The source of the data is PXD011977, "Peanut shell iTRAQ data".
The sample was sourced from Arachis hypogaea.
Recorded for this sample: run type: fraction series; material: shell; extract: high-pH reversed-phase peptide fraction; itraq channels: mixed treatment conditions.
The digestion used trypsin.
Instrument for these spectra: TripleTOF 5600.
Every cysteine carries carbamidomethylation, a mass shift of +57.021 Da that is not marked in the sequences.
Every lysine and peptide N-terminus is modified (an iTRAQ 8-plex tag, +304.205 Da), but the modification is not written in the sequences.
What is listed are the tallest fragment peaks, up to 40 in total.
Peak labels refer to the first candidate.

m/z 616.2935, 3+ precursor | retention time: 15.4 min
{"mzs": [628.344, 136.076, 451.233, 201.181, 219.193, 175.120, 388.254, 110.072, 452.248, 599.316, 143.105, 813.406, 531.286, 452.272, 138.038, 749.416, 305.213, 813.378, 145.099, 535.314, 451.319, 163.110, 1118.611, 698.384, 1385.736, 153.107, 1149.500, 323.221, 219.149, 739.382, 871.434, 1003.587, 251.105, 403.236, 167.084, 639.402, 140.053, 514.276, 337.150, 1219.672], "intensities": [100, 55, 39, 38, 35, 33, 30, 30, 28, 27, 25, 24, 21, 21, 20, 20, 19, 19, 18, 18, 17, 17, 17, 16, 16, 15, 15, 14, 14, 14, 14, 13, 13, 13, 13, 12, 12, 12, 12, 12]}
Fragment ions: 175.120 y1+, 403.236 y3+, 531.286 y4+, 628.344 y5+, 871.434 y7+, 1149.500 y9+, 452.248 b1+, 599.316 b2+, 698.384 b3+, 813.406 b4+, 739.382 y6-H2O+, 535.314 b2-CH4SO+, 749.416 b4-CH4SO+, 136.076 imm(Y), 305.213 cleaved tag
Sequences that fit: {"M(+15.99)FVDYNEPQVER": "almost certain"}
Modified residues: oxidation on M1
Molecular formula: C74[13C]7H123N20[15N]O26S
Theoretical neutral mass: 1845.8874 Da
Cleavages seen: 9 of 11
From protein: Aconitate hydratase (Ahy_Scaffold1g107159, A0A444WUR2)
Position in protein: 348-359
Organism: Arachis hypogaea
Neutral mass: 1845.859 Da
Residues the ladder does not order: N6-E7, V10-E11